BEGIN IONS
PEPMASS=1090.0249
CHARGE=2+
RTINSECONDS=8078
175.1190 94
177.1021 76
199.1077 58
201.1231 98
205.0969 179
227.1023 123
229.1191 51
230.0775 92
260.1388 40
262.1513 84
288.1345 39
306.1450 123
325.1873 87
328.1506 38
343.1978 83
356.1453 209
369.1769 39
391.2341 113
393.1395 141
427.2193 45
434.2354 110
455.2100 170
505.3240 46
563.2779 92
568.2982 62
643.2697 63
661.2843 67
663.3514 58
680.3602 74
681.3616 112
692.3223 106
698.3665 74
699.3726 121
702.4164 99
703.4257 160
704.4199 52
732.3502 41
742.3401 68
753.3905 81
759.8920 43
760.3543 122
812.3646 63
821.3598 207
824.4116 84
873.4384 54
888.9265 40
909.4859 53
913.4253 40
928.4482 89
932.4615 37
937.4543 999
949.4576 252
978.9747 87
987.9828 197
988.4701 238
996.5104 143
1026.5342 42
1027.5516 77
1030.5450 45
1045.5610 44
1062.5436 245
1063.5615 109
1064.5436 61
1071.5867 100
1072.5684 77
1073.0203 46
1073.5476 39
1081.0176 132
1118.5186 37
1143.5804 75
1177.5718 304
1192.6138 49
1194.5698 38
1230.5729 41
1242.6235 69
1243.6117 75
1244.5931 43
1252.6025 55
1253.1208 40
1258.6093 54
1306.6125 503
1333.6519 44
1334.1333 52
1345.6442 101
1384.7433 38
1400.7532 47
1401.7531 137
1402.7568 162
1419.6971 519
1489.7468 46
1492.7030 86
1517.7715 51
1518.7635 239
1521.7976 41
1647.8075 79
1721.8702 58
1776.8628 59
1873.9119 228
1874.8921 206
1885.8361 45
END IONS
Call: GFTPEEVIEDIKEEETASR, 99%
Modifications: none
Molecular formula: C93H147N23O37
Theoretical neutral mass: 2178.0328 Da
Mass error: +1.1 ppm
Intensity explained: 57%
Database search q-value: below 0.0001
Precursor neutral mass: 2178.035 Da
Stretches of unproven order: G1-F2, T16-A17
Peak labels: 175.1190 -> y1, 177.1021 -> a2, 199.1077 -> internal-TP, 201.1231 -> internal-EV-CO, 205.0969 -> b2, 227.1023 -> internal-PE, 229.1191 -> internal-EV, 262.1513 -> y2, 288.1345 -> b3-H2O, 306.1450 -> b3, 328.1506 -> internal-TPE, 356.1453 -> internal-PEE, 434.2354 -> y4, 563.2779 -> y5, 568.2982 -> internal-PEEVI, 643.2697 -> b6-H2O, 661.2843 -> b6, 692.3223 -> y6, 742.3401 -> b7-H2O, 759.8920 -> y13++, 760.3543 -> b7, 821.3598 -> y7, 824.4116 -> y14++, 873.4384 -> b8, 888.9265 -> y15++, 928.4482 -> y16-H2O++, 937.4543 -> y16++, 949.4576 -> y8, 978.9747 -> y17-H2O++, 987.9828 -> y17++, 1062.5436 -> y9, 1081.0176 -> precursor-H2O++, 1177.5718 -> y10, 1306.6125 -> y11, 1419.6971 -> y12, 1518.7635 -> y13, 1647.8075 -> y14, 1776.8628 -> y15, 1873.9119 -> y16

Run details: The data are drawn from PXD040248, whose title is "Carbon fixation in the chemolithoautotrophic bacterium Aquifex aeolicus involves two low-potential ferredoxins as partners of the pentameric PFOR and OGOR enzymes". The sample derives from Aquifex aeolicus. The sample: strain: VF5; material: cells; medium: SME mineral medium with thiosulfate under H2/CO2; time: late exponential phase; extract: total protein extract (5% SDS), S-Trap digestion. Digested with trypsin. MS2 spectra: HCD, acquired on Q Exactive.